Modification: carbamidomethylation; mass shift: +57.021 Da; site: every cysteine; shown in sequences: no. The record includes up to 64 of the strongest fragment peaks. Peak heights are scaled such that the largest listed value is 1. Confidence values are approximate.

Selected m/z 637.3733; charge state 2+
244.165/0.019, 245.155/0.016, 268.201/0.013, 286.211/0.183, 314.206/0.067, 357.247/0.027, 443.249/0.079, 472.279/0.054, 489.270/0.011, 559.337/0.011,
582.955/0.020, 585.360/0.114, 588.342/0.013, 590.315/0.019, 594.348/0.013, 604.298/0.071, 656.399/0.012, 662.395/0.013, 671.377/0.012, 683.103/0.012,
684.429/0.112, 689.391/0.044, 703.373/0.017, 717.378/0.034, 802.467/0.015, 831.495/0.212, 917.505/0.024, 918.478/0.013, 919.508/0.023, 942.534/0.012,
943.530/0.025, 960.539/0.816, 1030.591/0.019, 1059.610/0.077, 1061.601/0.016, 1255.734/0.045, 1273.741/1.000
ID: K(+86.04)VEFVLDLPK (confidence 0.90)
Modifications: hydroxyisobutyrylation on K1
Formula: C61H100N12O17
Monoisotopic mass: 1272.7329 Da
Matched intensity: 90%
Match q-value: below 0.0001
Protein match: Acyl-coenzyme A synthetase ACSM2, mitochondrial (Acsm2, Q8K0L3)
Residues: 544-553
Species: Mus musculus
Neutral mass: 1272.732 Da
Fragment assignments: 244.165 y2; 286.211 a2; 314.206 b2; 357.247 y3; 443.249 b3; 472.279 y4; 489.270 internal-EFVL; 585.360 y5; 590.315 b4; 671.377 b5-H2O; 684.429 y6; 689.391 b5; 802.467 b6; 831.495 y7; 917.505 b7; 942.534 y8-H2O; 943.530 y8-NH3; 960.539 y8; 1030.591 b8; 1059.610 y9; 1273.741 precursor

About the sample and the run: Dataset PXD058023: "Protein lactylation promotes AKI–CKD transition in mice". Sample source (organism): Mus musculus. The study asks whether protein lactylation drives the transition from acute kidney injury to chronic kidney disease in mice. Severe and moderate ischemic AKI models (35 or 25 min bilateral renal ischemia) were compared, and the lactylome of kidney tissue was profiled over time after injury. The sample: material: kidney. Peptides were produced with trypsin as the protease. MS used: timsTOF Pro. Fragment m/z values are singly charged equivalents where a charge could be assigned, and as recorded otherwise.